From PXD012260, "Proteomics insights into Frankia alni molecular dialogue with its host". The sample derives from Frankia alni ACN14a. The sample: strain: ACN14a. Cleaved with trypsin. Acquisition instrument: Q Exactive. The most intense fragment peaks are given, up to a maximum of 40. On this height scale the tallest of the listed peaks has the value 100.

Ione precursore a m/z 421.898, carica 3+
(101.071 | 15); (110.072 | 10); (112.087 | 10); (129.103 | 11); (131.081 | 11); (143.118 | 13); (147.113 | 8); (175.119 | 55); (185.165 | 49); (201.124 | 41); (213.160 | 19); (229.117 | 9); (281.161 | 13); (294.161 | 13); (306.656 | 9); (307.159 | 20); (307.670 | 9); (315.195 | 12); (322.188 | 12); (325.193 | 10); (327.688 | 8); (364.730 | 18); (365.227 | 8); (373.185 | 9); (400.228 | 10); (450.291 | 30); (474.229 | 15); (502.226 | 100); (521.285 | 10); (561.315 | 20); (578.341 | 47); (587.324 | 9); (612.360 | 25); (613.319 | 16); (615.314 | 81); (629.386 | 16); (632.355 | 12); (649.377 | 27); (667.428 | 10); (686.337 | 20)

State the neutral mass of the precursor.
Evaluating 3 × (m/z − 1.00728) gives 1262.672 Da.

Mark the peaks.
502.226 is b4 | 615.314 is b5 | 578.341 is y4 | 649.377 is y5 | 561.315 is y4-17 | 474.229 is a4 | 101.071 is immonium Q | 281.161 is y4-17^2+ | 632.355 is y5-17 | 129.103 is y1-18 | 112.087 is immonium R-17 | 325.193 is y5^2+ | 373.185 is b3 | 147.113 is y1

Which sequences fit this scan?
- SREELAQFRK (99%)